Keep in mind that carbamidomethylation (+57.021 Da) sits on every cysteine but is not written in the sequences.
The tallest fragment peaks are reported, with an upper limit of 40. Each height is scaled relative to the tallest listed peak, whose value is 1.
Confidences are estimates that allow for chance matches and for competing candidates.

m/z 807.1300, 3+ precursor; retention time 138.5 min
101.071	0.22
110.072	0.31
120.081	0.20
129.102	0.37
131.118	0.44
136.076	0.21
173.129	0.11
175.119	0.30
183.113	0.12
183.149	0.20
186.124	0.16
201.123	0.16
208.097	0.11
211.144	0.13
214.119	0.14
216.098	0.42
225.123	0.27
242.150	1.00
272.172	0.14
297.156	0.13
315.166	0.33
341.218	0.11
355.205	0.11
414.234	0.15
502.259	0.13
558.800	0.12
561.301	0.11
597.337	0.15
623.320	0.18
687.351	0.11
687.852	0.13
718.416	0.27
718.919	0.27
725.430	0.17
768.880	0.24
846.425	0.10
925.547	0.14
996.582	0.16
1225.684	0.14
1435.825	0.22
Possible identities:
1) LQVTNVLSQPLTQATVKLEHAK at M+1 (probable, 90%)
Mods: none; Molecular formula: C107H184N30O33; Matched intensity: 55%; Species: Homo sapiens; Stretches of unproven order: L1-Q2, T4-Q9, P10-L11, T12-Q13, T15-V16, L18-E19, H20-K22
Peak labels: 101.071 imm. Q | 110.072 imm. H | 129.102 y1-H2O | 201.123 y2-NH3 | 225.123 b2-NH3 | 242.150 b2 | 297.156 int(VTN-H2O) | 315.166 int(VTN) | 341.218 b3 | 355.205 y3 | 414.234 int(VTNV) | 597.337 y5 | 718.416 y13++ | 718.919 y13++ 13C | 725.430 y6 | 925.547 y8 | 996.582 y9 | 1225.684 y11 | 1435.825 y13

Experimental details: Taxonomy: Homo sapiens. Experimental condition: material: primary fibroblasts; treatment: untreated control; extract: nuclear protein fraction; method: LC-MS/MS Q Exactive, data-dependent, label-free. Protease for the digest: trypsin. Note that fragmentation was by HCD.